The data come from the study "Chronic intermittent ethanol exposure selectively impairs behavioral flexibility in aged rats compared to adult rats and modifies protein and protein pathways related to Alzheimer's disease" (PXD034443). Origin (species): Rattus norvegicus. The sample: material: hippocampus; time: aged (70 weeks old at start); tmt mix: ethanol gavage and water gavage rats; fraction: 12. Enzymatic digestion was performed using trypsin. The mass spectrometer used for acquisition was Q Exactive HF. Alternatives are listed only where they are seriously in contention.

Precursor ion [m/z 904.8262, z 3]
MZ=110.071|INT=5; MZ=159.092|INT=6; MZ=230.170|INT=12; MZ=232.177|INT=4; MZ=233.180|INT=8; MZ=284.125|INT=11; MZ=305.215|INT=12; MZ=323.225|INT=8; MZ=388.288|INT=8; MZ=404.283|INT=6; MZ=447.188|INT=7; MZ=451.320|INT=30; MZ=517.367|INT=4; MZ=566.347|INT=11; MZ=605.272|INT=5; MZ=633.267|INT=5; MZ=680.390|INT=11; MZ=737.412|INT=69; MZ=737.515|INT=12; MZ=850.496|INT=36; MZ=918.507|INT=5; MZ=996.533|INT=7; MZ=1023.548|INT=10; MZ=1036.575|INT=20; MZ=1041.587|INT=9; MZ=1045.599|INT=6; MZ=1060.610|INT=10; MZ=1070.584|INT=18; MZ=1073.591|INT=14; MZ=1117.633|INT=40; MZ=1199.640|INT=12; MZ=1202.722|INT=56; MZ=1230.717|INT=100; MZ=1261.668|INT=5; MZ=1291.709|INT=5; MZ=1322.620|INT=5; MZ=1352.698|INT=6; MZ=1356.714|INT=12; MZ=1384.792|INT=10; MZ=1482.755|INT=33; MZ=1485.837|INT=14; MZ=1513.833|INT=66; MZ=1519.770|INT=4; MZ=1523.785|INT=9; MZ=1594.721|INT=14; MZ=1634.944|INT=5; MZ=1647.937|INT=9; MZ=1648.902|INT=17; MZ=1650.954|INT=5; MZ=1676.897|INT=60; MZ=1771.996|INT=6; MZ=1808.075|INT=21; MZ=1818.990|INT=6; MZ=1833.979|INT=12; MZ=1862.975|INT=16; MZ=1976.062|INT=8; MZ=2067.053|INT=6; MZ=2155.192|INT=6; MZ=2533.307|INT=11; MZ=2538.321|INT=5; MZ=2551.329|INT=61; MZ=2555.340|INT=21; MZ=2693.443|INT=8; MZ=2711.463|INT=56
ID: (tmtpro)-K(tmtpro)YC(cam)GLPGEYWLGNDK(tmtpro) (confidence 0.99)
PTMs: a TMTpro tag on the N-terminus, a TMTpro tag on K1, carbamidomethylation on C3 and a TMTpro tag on K15
Chemical formula: C106[13C]21H193N23[15N]6O33S
Calculated mass: 2711.4563 Da
Error: +0.2 ppm
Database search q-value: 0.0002
Source protein: Fibrinogen beta chain (Fgb, P14480)
Organism: Rattus norvegicus
Residues the ladder does not order: Y2-C3, P6-G7
What each peak is: Imm-W at 159.09, internal PGE at 284.13, intact tag at 305.22, internal PGEY at 447.19, y1 at 451.32, y2 at 566.35, internal PGEYW at 633.27, y3 at 680.39, y4 at 737.41, b1 at 737.52, y5 at 850.50, y6 at 1036.58, b3 at 1060.61, b4 at 1117.63, y7 at 1199.64, a5 at 1202.72, b5 at 1230.72, b7 at 1384.79, y10 at 1482.76, a8 at 1485.84, b8 at 1513.83, a9 at 1648.90, b9 at 1676.90, b10 at 1862.98, b11 at 1976.06